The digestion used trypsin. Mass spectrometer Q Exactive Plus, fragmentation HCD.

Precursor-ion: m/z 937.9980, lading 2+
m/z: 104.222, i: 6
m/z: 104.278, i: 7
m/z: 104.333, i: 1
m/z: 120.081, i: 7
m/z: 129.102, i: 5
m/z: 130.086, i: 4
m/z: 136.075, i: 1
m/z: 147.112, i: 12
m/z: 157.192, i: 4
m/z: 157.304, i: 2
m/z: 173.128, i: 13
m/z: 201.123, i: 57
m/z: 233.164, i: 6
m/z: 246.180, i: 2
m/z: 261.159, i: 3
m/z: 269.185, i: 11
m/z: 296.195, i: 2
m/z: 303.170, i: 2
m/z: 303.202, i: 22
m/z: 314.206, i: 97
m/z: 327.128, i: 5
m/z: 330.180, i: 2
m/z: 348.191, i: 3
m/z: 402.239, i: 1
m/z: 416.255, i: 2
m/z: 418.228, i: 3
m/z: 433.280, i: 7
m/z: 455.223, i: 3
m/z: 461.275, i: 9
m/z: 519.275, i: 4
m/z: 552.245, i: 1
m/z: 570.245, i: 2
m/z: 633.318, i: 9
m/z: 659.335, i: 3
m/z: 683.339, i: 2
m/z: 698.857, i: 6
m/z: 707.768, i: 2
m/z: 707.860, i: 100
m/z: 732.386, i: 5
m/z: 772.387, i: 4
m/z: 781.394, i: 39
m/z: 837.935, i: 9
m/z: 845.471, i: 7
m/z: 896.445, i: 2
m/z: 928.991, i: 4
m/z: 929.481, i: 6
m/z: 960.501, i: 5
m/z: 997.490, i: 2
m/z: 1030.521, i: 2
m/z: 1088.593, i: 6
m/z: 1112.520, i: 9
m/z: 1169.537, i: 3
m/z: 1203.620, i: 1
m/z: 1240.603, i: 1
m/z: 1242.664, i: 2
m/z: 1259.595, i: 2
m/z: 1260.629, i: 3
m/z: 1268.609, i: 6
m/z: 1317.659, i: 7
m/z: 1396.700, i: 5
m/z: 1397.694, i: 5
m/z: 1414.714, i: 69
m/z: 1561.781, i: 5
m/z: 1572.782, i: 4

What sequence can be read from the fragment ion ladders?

Since the precursor at m/z 937.9980 has charge 2+, its neutral mass is 1873.981 Da.

y series | from C-terminus | start H2O + H+ (19.018):
y1 147.112: +128.094 = K
y2 246.180: +99.068 = V
y3 303.202: +57.022 = G
y4 418.228: +115.026 = D
y5 519.275: +101.047 = T
y6 633.318: +114.043 = N
y7 732.386: +99.068 = V
y8 845.471: +113.085 = L/I
y9 960.501: +115.030 = D
y10 1088.593: +128.092 = K
y11 1203.620: +115.027 = D
y12 1260.629: +57.009 = G
y13 1317.659: +57.030 = G
y14 1414.714: +97.055 = P
y15 1561.781: +147.067 = F
Intact peptide (MH+) less the final y ion: 313.21 = an unread stretch

From the N-terminus, the b series, with one proton (1.007) as its origin:
b2 201.123: +200.116 = a gap that could be L/I + S, or T + V
b3 314.206: +113.083 = L/I
b4 461.275: +147.069 = F
b ion 1030.521: +569.246 = an unread stretch
b ion 1242.664: +212.143 = a gap that could be L/I + V
b ion 1572.782: +330.118 = an unread stretch
Going from the last b ion to the whole peptide (MH+ minus water): 284.20 = a gap that could be K + R

From these steps alone: [200.116]LFPGGDKDLVNTDGVK. Read L as L or I.

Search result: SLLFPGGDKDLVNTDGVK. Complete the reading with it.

SL weighs 200.116, for the gap of 200.116.
Its calculated mass is 1873.979 Da, and the precursor gives 1873.981.

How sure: confident, 99%
Ions assigned: 147.11 is y1, 246.18 is y2, 303.20 is y3, 418.23 is y4, 519.28 is y5, 633.32 is y6, 732.39 is y7, 845.47 is y8, 960.50 is y9, 1088.59 is y10, 1203.62 is y11, 1260.63 is y12, 1317.66 is y13, 659.34 is y13^2+, 1414.71 is y14, 707.86 is y14^2+, 1561.78 is y15, 781.39 is y15^2+, 837.94 is y16^2+, 201.12 is b2, 314.21 is b3, 461.28 is b4, 1030.52 is b10, 1242.66 is b12, 1572.78 is b15, 129.10 is y1-H2O, 130.09 is y1-NH3, 1396.70 is y14-H2O, 1397.69 is y14-NH3, 698.86 is y14-H2O^2+, 772.39 is y15-H2O^2+, 296.20 is b3-H2O, 173.13 is a2, 433.28 is a4, 928.99 is precursor-H2O^2+, 929.48 is precursor-NH3^2+, 233.16 is int(LF-CO), 261.16 is int(LF), 327.13 is int(PGGD), 455.22 is int(PGGDK), 120.08 is imm(F)